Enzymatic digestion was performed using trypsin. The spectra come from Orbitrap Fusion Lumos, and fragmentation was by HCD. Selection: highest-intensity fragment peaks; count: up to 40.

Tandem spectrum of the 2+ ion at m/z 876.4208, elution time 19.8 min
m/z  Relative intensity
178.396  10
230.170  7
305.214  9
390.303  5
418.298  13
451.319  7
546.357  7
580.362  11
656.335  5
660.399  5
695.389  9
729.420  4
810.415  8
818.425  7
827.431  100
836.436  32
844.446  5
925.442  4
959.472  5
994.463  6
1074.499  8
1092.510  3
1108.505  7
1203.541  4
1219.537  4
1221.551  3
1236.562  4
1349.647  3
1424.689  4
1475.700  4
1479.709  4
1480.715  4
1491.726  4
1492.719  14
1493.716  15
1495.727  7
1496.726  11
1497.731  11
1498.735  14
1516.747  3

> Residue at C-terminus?
Lysine [K].

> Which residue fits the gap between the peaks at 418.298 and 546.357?
Peak-to-peak difference 128.059; matches glutamine (Q), residue mass 128.059.

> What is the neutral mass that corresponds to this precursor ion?
From (m/z − 1.00728) × 2 we get 1750.827 Da.

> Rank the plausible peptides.
[+304.2071]-LQNS[+79.9663]DDDEK[+304.2071]
Estimated confidence: 0.99

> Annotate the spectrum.
827.431: prec-H3PO4++, 418.298: b1+, 580.362: y2+, 695.389: y3+, 305.214: tag ion, 1074.499: b7-H3PO4+, 810.415: y4+, 1108.505: y7-H3PO4+, 546.357: b2+, 451.319: y1+, 994.463: y6-H3PO4+, 844.446: b5-H3PO4+, 390.303: a1+, 660.399: b3+, 959.472: b6-H3PO4+, 729.420: b4-H3PO4+, 925.442: y5+, 1203.541: b8-H3PO4+, 1236.562: y8-H3PO4+